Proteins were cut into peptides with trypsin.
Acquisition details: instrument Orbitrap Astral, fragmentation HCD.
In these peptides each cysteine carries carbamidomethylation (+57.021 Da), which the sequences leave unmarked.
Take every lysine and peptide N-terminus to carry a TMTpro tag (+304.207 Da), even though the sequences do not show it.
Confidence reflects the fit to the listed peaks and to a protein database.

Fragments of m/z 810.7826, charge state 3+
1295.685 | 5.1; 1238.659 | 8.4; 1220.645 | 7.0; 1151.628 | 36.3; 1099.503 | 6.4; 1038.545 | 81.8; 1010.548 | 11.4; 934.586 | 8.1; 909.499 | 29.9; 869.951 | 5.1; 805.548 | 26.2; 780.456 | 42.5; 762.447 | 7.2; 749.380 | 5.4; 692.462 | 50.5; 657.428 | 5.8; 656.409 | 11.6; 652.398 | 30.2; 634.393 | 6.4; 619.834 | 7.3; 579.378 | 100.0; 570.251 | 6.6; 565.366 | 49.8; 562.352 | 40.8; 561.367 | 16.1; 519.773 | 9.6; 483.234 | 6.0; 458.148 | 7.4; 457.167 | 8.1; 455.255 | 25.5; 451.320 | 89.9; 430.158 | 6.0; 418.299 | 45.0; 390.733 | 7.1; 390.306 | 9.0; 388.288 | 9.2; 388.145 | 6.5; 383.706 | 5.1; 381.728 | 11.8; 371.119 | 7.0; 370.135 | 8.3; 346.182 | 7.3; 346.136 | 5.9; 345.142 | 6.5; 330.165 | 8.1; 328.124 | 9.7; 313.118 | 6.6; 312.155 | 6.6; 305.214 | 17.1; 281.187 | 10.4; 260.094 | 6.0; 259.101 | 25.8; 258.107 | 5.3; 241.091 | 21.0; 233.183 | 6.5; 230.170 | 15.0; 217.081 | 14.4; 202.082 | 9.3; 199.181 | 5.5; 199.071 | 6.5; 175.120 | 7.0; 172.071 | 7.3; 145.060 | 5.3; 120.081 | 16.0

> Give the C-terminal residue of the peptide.
K = lysine.

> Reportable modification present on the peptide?
Nope.

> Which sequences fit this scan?
LFSQEELSGNSELIQK, probability 0.99

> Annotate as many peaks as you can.
451.32 → y1
579.38 → y2
692.46 → y3
805.55 → y4
934.59 → y5
418.30 → b1
565.37 → b2
652.40 → b3
780.46 → b4
909.50 → b5
1038.55 → b6
1151.63 → b7
1238.66 → b8
1295.69 → b9
561.37 → y2-18
562.35 → y2-17
634.39 → b3-18
762.45 → b4-18
1220.65 → b8-18
390.31 → a1
1010.55 → a6
145.06 → internal-SG
172.07 → internal-GN
199.07 → internal-SE-18
202.08 → internal-NS
217.08 → internal-SE
241.09 → internal-SGN-18
258.11 → internal-QE
259.10 → internal-SGN
312.16 → internal-ELS-18
330.17 → internal-ELS
345.14 → internal-SQE
346.14 → internal-SGNS
388.15 → internal-GNSE
120.08 → imm F
305.21 → cleaved tag

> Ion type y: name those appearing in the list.
y1, y2, y3, y4 and y5.